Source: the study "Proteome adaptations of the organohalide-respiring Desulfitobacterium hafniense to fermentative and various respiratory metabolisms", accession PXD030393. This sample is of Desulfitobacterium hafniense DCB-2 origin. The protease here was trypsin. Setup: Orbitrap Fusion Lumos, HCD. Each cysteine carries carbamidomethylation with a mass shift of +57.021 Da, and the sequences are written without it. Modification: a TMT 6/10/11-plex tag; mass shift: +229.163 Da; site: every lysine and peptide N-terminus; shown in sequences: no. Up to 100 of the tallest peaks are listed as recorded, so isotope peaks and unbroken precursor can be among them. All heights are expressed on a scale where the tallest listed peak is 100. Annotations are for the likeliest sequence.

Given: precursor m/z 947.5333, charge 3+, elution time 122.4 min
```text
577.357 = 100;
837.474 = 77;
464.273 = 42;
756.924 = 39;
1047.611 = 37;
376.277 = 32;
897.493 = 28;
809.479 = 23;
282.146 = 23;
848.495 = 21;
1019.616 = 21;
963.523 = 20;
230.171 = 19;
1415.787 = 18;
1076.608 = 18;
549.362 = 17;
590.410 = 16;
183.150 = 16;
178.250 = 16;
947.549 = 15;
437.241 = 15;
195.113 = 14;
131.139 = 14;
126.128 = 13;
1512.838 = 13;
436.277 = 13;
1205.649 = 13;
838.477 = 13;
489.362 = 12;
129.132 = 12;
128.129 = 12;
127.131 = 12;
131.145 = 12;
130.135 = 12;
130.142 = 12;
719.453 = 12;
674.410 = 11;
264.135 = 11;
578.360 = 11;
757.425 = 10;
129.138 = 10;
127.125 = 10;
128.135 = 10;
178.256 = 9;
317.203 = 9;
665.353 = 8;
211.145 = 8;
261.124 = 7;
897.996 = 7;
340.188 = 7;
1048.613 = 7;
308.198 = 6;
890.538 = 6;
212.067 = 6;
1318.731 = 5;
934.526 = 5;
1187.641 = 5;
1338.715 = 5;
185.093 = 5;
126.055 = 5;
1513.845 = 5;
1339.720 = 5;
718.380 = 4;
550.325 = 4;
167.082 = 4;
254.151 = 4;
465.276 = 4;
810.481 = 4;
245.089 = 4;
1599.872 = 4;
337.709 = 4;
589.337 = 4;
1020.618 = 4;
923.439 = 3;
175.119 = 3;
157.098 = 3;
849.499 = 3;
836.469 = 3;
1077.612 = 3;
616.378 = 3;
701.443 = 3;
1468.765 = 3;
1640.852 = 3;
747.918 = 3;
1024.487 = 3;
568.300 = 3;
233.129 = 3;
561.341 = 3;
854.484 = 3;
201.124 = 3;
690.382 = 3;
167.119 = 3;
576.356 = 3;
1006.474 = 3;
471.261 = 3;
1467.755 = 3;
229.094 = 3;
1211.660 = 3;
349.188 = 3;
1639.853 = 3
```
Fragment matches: 376.277 y1; 489.362 y2; 590.410 y3; 719.453 y4; 848.495 y5; 963.523 y6; 1076.608 y7; 1205.649 y8; 1318.731 y9; 1415.787 y10; 1512.838 y11; 756.924 y11++; 1599.872 y12; 897.493 y14++; 317.203 b1; 464.273 b2; 577.357 b3; 674.410 b4; 837.474 b5; 934.526 b6; 1047.611 b7; 701.443 y4-H2O; 1187.641 y8-H2O; 747.918 y11-H2O++; 436.277 a2; 549.362 a3; 809.479 a5; 1019.616 a7; 157.098 PS-CO internal; 167.082 PS-H2O internal; 167.119 PP-CO internal; 183.150 LP-CO internal; 185.093 PS internal; 195.113 PP internal; 211.145 LP internal; 233.129 PY-CO internal; 261.124 PY internal; 264.135 PPS-H2O internal; 282.146 PPS internal; 308.198 PLP internal; 340.188 PIE internal; 437.241 PPIE internal; 471.261 LPYP internal; 550.325 PPIEL internal; 568.300 PIELD internal; 589.337 PLPPSP internal; 665.353 PPIELD internal; 230.171 whole tag; 126.128 reporter ion; 127.125 reporter ion; 127.131 reporter ion; 128.129 reporter ion; 128.135 reporter ion; 129.132 reporter ion; 129.138 reporter ion; 130.135 reporter ion; 130.142 reporter ion; 131.139 reporter ion; 131.145 reporter ion; 465.276 b2 13C; 578.360 b3 13C; 757.425 y11++ 13C; 810.481 a5 13C; 838.477 b5 13C; 849.499 y5 13C; 897.996 y14++ 13C; 1020.618 a7 13C; 1048.613 b7 13C; 1077.612 y7 13C; 1513.845 y11 13C
Putative peptide: SFLPYPLPPSPPIELDEETIK
Chance of being right: 99%
Modifications: only the fixed ones
Calculated mass: 2839.5665 Da
Mass error: +4.1 ppm
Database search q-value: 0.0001
Source protein: Filamentation induced by cAMP protein Fic (Dhaf_4488, B8FWJ1)
Taxon: Desulfitobacterium hafniense
Observed mass: 2839.578 Da